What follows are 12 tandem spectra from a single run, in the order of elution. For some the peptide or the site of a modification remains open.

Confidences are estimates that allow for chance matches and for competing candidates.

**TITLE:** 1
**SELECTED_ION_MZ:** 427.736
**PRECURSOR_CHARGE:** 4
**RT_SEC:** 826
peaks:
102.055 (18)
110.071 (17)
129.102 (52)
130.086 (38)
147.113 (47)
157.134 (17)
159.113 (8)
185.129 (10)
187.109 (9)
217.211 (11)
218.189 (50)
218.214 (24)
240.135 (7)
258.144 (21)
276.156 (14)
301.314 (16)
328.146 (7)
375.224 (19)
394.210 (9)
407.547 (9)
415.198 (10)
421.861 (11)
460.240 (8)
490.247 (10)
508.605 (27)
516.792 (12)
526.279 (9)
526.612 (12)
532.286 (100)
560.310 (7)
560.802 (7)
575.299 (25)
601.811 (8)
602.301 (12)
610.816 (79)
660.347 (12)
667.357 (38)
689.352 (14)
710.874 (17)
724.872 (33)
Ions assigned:
* 147.11 = y1 +K
* 276.16 = y2 +E
* 375.22 = y3 +V
* 490.25 = y4 +D
* 508.61 = y13+++
* 532.29 = y14+++ +A
* 185.13 = b2 +LA
* 516.79 = b9++
* 560.31 = b10++ +S
* 667.36 = b12++ +VD
* 129.10 = y1-H2O
* 130.09 = y1-NH3
* 258.14 = y2-H2O
* 157.13 = a2
* 159.11 = internal SV-CO
* 187.11 = internal SV
* 102.06 = imm E
* 110.07 = imm H
Potential peptides:
  LAAQRQRAHSVDVEK (confident)
Explained intensity: 54%; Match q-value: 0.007; From protein: Centriole, cilia and spindle-associated protein (Ccsap, Q8QZT2); Order taken from the database: A3-H9

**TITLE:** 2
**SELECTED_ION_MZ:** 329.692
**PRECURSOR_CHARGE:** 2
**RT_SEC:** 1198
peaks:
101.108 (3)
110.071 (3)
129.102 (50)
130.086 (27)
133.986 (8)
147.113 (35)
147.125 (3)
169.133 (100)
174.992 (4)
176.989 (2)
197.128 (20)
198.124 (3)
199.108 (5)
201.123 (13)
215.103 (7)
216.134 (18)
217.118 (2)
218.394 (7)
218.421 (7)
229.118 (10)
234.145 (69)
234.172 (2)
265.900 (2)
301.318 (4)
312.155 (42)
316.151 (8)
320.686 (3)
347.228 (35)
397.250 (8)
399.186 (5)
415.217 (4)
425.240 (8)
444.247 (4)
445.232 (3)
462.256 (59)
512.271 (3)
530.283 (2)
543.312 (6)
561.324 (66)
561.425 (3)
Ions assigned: none made
Potential peptides: no peptide assigned

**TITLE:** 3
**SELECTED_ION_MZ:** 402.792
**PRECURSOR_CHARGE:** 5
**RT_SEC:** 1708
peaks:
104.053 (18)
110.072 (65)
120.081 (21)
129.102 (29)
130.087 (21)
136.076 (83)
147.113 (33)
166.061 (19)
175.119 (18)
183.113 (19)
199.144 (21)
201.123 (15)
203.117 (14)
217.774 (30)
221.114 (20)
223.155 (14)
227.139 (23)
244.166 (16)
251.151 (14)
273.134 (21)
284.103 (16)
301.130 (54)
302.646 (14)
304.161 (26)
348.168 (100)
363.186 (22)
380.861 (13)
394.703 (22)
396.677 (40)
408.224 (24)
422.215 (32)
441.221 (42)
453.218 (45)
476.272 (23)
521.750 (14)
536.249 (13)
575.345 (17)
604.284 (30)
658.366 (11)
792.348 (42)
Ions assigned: none made
Potential peptides: none found

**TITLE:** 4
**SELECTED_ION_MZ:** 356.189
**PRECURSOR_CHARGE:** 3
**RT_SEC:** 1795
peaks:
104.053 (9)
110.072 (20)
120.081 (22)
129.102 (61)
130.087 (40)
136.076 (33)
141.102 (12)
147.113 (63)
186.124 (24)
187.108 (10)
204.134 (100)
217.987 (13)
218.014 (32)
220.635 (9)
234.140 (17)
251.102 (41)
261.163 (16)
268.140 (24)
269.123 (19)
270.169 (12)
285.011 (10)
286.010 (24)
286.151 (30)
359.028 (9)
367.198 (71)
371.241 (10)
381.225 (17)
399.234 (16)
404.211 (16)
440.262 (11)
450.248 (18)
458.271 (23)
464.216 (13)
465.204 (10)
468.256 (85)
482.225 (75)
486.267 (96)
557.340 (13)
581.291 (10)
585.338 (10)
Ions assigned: none made
Potential peptides: no peptide assigned

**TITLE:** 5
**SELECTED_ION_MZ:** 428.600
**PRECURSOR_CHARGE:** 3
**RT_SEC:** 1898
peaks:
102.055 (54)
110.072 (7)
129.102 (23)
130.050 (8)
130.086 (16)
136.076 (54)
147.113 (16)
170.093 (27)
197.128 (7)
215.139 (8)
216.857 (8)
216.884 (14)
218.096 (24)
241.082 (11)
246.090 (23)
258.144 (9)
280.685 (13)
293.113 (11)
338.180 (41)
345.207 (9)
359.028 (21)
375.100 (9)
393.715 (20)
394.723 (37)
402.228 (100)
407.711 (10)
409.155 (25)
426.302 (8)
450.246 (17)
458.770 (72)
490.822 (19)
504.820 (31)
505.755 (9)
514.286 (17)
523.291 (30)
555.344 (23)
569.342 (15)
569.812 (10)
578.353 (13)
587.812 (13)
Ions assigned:
* 147.11 = y1 +K
* 394.72 = y6++
* 504.82 = b8++
* 569.34 = b9++ +E
* 129.10 = y1-H2O
* 130.09 = y1-NH3
* 258.14 = y2-H2O
* 102.06 = imm E
Potential peptides:
  IRLIRQVEEK (possible)

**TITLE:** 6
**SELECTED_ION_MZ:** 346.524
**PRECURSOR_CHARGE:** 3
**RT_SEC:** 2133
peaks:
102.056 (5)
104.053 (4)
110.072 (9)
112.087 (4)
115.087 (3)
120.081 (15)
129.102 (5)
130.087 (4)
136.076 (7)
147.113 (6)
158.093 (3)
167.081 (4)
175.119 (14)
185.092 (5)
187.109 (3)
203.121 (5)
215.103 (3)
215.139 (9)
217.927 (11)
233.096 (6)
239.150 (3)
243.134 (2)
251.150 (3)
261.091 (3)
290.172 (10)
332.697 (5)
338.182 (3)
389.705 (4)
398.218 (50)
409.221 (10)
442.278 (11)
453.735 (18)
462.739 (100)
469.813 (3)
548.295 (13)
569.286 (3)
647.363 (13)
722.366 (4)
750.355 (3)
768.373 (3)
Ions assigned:
* 175.12 = y1 +R
* 338.18 = y2 +Y
* 409.22 = y3 +A
* 332.70 = y5++ +VR
* 398.22 = y6++ +M
* 462.74 = y7++ +E
* 243.13 = b2 +IE
* 158.09 = y1-NH3
* 548.30 = y4-NH3
* 647.36 = y5-NH3
* 389.71 = y6-NH3++
* 453.74 = y7-H2O++
* 215.14 = a2
* 233.10 = internal EM-CO
* 261.09 = internal EM
* 102.06 = imm E
* 104.05 = imm M
* 112.09 = imm R-NH3
* 136.08 = imm Y
Potential peptides:
  IEMVRAYR (probable)
Explained intensity: 71%; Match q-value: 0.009; From protein: 14-3-3 protein gamma (Ywhag, P61982); Order taken from the database: V4-R5

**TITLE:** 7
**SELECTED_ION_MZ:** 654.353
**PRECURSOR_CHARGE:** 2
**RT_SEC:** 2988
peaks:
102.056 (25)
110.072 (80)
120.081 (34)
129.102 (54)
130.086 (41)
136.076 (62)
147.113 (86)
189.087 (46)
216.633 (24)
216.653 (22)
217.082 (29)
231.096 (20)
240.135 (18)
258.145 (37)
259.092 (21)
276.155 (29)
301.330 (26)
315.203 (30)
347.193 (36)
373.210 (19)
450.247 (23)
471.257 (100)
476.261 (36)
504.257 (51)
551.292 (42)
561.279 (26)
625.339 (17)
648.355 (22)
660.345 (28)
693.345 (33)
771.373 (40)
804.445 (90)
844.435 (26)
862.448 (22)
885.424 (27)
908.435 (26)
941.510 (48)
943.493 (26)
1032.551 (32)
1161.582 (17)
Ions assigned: none made
Potential peptides: unidentified

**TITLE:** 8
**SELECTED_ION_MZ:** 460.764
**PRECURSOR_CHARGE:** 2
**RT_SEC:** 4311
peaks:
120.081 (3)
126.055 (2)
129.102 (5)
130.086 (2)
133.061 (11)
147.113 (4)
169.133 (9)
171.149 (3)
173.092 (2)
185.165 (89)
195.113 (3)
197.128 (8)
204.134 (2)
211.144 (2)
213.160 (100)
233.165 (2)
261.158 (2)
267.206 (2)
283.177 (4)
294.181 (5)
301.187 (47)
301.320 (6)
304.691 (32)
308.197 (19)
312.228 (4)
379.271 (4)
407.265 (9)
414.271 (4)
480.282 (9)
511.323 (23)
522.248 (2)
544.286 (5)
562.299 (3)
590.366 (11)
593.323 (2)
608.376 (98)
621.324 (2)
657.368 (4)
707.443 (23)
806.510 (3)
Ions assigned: none made
Potential peptides: unknown
Part of the spectrum fits: IVVPPLPGK (2+, m/z 460.30): y1 147.11, y2 204.13, b2 213.16, y3 301.19, b3 312.23, y4 414.27, y5 511.32, y6 608.38, y7 707.44, y8 806.51

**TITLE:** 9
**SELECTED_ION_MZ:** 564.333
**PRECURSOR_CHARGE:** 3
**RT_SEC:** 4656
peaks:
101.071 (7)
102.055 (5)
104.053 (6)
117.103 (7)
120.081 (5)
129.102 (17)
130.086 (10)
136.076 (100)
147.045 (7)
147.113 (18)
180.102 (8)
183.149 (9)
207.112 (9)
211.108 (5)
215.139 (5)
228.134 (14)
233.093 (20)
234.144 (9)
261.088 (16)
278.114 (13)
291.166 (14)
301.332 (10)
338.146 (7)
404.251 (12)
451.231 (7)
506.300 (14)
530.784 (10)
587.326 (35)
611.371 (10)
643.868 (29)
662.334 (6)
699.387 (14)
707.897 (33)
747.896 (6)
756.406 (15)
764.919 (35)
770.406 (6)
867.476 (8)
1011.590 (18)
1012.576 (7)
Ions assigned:
* 147.11 = y1 +K
* 1011.59 = y9
* 506.30 = y9++
* 611.37 = y11++ +PI
* 228.13 = b2 +VQ
* 129.10 = y1-H2O
* 130.09 = y1-NH3
* 211.11 = b2-NH3
* 101.07 = imm Q
* 102.06 = imm E
Potential peptides:
  VQLEPIPGRLLQAEK (probable)
Explained intensity: 20%; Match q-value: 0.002; From protein: Deoxyguanosine kinase, mitochondrial (Dguok, Q9QX60); Order taken from the database: V1-Q2, L3-E4, P5-I6, P7-E14

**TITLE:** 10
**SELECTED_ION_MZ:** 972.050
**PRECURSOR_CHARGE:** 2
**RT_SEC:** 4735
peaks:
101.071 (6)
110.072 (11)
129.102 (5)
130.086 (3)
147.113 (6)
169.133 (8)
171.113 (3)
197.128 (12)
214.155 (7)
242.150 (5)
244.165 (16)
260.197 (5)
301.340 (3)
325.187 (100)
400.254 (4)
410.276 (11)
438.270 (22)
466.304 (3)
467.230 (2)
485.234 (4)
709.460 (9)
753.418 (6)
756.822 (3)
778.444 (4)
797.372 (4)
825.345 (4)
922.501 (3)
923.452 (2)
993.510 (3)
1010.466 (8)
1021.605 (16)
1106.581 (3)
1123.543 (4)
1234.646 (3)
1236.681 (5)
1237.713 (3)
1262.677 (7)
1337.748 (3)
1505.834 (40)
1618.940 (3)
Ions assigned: none made
Potential peptides: no peptide assigned

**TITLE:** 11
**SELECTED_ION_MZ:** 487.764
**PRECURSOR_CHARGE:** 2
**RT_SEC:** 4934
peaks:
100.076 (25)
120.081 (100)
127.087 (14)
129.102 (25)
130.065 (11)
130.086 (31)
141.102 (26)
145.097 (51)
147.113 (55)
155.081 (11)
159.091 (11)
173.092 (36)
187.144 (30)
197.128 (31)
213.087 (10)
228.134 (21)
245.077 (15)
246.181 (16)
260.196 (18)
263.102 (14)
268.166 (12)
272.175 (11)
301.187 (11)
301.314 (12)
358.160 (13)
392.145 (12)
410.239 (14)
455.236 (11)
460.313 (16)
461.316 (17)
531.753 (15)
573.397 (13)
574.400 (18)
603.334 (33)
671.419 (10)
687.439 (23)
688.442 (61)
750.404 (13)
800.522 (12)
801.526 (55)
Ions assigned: none made
Potential peptides: unidentified

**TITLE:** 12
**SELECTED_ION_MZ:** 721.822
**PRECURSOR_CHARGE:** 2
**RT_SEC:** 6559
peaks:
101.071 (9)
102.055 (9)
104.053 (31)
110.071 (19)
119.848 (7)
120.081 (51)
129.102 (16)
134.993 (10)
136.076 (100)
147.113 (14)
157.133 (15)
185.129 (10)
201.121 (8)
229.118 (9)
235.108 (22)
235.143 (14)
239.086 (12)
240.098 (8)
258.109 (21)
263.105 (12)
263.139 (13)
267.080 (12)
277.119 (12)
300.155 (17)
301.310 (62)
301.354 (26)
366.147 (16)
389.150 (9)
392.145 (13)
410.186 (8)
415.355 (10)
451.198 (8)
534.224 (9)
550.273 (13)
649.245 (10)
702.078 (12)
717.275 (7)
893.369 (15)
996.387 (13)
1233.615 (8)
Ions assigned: none made
Potential peptides: unidentified

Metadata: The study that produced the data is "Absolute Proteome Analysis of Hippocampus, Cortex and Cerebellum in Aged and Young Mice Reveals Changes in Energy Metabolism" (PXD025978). This sample is of Mus musculus origin. The sample: strain: C57BL/10J; extract: SDS lysate, MED FASP LysC and trypsin digest. enzyme=trypsin. Fragmentation: HCD; instrument: Q Exactive HF.